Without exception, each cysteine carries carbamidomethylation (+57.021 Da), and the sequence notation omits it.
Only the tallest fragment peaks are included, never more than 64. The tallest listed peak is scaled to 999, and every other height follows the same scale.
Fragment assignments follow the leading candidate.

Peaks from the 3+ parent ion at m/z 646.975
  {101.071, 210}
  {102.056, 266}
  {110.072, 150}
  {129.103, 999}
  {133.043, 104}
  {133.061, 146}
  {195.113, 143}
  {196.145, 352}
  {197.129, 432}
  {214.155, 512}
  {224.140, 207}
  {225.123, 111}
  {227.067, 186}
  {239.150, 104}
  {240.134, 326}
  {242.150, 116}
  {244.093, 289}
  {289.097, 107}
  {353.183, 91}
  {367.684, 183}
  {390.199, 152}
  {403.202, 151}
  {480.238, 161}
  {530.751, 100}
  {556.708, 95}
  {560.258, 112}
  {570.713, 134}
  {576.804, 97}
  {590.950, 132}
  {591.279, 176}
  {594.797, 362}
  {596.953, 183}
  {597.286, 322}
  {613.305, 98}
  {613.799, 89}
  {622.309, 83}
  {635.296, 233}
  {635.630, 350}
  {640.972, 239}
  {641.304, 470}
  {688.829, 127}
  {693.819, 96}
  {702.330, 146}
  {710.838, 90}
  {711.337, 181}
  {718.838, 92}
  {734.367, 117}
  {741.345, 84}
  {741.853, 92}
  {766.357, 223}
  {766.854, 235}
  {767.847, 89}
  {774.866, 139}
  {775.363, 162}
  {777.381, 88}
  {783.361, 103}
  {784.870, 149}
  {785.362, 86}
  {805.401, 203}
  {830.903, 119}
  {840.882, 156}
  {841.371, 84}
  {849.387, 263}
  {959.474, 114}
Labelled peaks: 133.061 [y1 +N], 390.199 [y3 +KE], 741.345 [y13^2], 784.870 [y14^2 +S], 849.387 [y15^2 +E], 242.150 [b2 +QL], 711.337 [b13^2], 775.363 [b14^2 +Q], 244.093 [y2-H2O], 840.882 [y15-NH3^2], 224.140 [b2-H2O], 225.123 [b2-NH3], 353.183 [b3-H2O], 367.684 [b6-NH3^2], 805.401 [b7-NH3], 403.202 [b7-NH3^2], 959.474 [b9-NH3], 480.238 [b9-NH3^2], 622.309 [b12-H2O^2], 702.330 [b13-H2O^2], 766.357 [b14-H2O^2], 766.854 [b14-NH3^2], 830.903 [b15-NH3^2], 101.071 [a1], 214.155 [a2], 640.972 [p-H2O^3], 641.304 [p-NH3^3], 289.097 [int CQ], 102.056 [E immonium], 110.072 [H immonium], 133.043 [C(cam) immonium], 741.853 [y13^2 M+1]
What it could be: {"QLESHRAPGPSTCQKEN": "90%"}
Modified residues: only the fixed ones | Chemical formula: C78H127N27O29S | Matched intensity: 49% | Backbone bonds with an ion: 6 of 16 | From protein: A-kinase anchor protein 4 (AKAP4, Q5JQC9) | Location: 600-616 | Taxon: Homo sapiens | Order taken from the database: Q1-L2, H5-C13, K15-E16

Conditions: Sampled organism(s): Homo sapiens. Sample conditions: material: ejaculated spermatozoa. Fragmentation method: HCD.